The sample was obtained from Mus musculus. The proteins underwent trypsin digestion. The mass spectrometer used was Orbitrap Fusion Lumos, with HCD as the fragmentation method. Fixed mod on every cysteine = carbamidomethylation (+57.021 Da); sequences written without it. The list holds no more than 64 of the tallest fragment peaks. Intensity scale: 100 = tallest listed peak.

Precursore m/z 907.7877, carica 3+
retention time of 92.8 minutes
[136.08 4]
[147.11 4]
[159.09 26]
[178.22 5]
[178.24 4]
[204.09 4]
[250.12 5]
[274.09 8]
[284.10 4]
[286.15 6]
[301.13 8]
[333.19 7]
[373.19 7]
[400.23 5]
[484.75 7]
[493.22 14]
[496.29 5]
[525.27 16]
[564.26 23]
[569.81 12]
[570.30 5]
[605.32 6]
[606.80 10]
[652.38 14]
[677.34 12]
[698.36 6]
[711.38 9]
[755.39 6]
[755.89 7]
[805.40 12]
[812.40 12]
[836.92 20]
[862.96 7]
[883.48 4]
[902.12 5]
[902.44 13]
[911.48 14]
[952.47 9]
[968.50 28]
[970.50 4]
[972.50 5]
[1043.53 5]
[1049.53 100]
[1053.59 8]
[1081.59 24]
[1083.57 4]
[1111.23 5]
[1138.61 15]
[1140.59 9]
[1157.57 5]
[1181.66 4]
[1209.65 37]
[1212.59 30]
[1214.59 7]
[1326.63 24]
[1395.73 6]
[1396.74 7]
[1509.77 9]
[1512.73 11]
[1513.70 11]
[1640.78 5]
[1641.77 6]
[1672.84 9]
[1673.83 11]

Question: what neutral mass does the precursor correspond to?
(m/z − 1.00728) × 3 = 2720.341 Da.

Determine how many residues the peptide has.
It contains 23 residues.

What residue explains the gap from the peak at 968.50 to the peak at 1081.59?
The difference is 113.09, which corresponds to leucine or isoleucine (L/I), residue mass 113.08.

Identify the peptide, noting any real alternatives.
REPLGVCVGIGAWNYPFQIACWK, very high

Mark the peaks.
136.08 imm Y, 147.11 y1, 159.09 imm W, 286.15 b2, 301.13 WN internal, 333.19 y2, 373.19 PFQ internal, 484.75 b9++, 493.22 y3, 496.29 b4, 525.27 y8++, 564.26 y4, 569.81 b11++, 605.32 b12++, 606.80 y9++, 652.38 b6, 677.34 y5, 698.36 b13++, 755.39 b14++, 755.89 b14++ 13C, 805.40 y6, 812.40 b7, 836.92 b15++, 883.48 a8, 902.12 precursor-NH3+++, 902.44 precursor-NH3+++ 13C, 911.48 b8, 952.47 y7, 968.50 b9, 1049.53 y8, 1053.59 a10, 1081.59 b10, 1138.61 b11, 1181.66 a12, 1209.65 b12, 1212.59 y9, 1326.63 y10, 1395.73 b13, 1396.74 b13 13C, 1509.77 b14, 1512.73 y11, 1640.78 y13, 1641.77 y13 13C, 1672.84 b15

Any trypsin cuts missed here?
1: after R1.

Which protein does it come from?
4-trimethylaminobutyraldehyde dehydrogenase (Aldh9a1, Q9JLJ2), residues 144 to 166.